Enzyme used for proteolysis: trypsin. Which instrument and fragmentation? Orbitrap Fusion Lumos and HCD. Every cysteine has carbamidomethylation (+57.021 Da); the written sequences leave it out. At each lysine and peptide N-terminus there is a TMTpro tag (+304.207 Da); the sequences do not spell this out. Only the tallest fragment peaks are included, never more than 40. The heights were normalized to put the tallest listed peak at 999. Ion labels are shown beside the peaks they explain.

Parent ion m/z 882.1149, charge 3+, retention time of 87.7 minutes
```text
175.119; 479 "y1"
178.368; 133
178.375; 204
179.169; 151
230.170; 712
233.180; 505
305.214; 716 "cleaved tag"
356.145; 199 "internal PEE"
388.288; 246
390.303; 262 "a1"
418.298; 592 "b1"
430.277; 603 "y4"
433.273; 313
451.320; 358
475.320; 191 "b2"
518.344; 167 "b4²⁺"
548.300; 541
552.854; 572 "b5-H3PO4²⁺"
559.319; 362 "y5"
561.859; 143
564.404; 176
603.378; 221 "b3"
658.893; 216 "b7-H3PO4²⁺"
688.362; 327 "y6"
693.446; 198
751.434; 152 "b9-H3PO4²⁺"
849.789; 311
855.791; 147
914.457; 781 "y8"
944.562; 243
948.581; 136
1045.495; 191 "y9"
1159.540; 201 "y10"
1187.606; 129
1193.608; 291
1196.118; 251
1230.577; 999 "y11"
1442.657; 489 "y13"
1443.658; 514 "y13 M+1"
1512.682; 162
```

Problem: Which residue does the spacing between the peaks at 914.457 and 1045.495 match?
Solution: Taking the difference yields 131.038, in agreement with methionine (M), residue mass 131.040.

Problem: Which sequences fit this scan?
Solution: LGQKS(+79.97)PDANMPEEEGVVR
How sure: very strong

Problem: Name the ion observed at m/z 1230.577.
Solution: It is y11 at m/z 1230.577: the last 11 residues (ANMPEEEGVVR), charge 1+.